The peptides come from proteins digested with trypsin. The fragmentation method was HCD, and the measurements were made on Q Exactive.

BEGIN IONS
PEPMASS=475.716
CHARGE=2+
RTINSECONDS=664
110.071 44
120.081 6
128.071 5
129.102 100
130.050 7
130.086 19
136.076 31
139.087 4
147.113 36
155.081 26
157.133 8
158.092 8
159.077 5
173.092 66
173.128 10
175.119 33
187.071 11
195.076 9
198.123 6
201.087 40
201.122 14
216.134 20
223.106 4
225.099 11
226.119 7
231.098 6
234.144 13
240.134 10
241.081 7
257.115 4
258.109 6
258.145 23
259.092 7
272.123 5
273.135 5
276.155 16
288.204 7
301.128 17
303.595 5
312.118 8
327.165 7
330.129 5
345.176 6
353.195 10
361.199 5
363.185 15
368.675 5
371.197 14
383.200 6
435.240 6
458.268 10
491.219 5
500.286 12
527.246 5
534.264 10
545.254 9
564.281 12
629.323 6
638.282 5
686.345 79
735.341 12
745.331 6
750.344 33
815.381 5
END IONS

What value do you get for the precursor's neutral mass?
949.417 Da, the result of (m/z minus 1.00728) times 2.

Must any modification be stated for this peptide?
Reportable modification: yes; oxidation on M6.

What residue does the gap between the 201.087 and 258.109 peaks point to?
The residue matching the gap of 57.022 is glycine (G), residue mass 57.021.

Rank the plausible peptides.
1. AEGEEM[Oxidation]LR (0.99)

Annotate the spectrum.
- y6-CH4SO, 686.345
- a2, 173.092
- b2, 201.087
- y6, 750.344
- y1, 175.119
- y4-CH4SO, 500.286
- y4, 564.281
- y1-NH3, 158.092
- y2, 288.204
- y3, 435.240
- y5-CH4SO, 629.323
- b3, 258.109

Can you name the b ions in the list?
b2 and b3.

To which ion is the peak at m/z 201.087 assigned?
What appears at m/z 201.087 is b2, namely the first 2 residues (AE), charge 1+.

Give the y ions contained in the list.
y1, y2, y3, y4 and y6.

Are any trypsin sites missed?
No site was missed.